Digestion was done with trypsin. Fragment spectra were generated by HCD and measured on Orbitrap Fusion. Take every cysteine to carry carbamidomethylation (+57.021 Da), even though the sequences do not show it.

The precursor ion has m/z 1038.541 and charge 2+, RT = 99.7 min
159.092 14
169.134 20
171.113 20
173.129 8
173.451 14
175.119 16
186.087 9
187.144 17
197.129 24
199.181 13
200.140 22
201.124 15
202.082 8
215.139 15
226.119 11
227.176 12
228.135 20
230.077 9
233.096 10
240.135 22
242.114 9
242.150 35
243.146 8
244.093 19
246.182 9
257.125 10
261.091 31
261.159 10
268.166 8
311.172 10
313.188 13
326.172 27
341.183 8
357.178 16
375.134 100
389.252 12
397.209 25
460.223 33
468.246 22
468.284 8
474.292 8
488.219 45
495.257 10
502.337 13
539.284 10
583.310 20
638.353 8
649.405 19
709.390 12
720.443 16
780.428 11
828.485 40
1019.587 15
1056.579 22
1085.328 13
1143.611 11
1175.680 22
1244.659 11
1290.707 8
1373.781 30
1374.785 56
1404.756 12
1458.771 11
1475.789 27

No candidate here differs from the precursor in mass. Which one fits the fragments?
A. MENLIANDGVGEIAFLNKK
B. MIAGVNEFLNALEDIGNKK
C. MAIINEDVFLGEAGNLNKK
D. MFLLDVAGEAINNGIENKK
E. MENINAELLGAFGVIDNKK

The answer is A. b and y ions with a match: 12 for A, 1 for B, 3 for C, 1 for D and 4 for E.

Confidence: almost certain, 98%
Matched peaks:
* 233.096 = a2
* 261.091 = b2
* 357.178 = int ENL
* 375.134 = b3
* 389.252 = y3
* 460.223 = a4
* 488.219 = b4
* 502.337 = y4
* 649.405 = y5
* 720.443 = y6
* 1019.587 = y9
* 1175.680 = y11
* 1290.707 = y12
* 1404.756 = y13
* 1458.771 = y14-NH3
* 1475.789 = y14